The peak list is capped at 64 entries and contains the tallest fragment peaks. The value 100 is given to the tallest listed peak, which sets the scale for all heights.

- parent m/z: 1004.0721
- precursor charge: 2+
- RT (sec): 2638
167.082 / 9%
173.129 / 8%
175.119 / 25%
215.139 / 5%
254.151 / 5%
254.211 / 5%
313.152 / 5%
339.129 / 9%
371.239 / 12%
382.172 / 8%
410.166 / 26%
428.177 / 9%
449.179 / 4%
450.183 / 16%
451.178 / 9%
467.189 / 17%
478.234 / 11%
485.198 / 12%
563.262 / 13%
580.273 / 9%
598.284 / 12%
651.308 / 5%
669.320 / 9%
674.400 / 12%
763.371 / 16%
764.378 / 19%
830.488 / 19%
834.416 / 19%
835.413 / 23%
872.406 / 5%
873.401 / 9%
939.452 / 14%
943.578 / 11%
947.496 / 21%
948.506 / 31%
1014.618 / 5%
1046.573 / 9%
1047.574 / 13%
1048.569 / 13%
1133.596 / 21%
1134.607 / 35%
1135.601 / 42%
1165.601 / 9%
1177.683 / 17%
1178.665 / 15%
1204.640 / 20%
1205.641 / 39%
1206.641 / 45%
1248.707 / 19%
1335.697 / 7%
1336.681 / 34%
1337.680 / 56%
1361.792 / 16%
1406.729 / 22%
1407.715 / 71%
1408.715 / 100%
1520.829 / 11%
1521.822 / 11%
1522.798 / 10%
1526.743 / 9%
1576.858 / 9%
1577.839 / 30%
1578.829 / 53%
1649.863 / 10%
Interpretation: GFILGSALAYALGVGFVPVR (0.90)
Formula: C97H151N23O23
Precursor error: -2.8 ppm
Backbone bonds with an ion: 10 of 19
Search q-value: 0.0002
Protein match: Adenine phosphoribosyltransferase (apt, O25296)
Position in protein: 65-84
Observed mass: 2006.130 Da
Identified fragments: y1 175.119, y3 371.239, y6 674.400, b9 830.488, y9 943.578, y10 1014.618, b11-H2O 1046.573, b12 1177.683, y12 1248.707, y13 1361.792, y16 1576.858

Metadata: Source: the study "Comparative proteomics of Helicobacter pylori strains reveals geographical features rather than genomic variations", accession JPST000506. Bacterial cell lysates digested with trypsin, with phosphopeptide analysis; LC-MS/MS on Q Exactive and TripleTOF 5600 instruments. Sample details: organism: Helicobacter pylori. Proteins were digested with trypsin.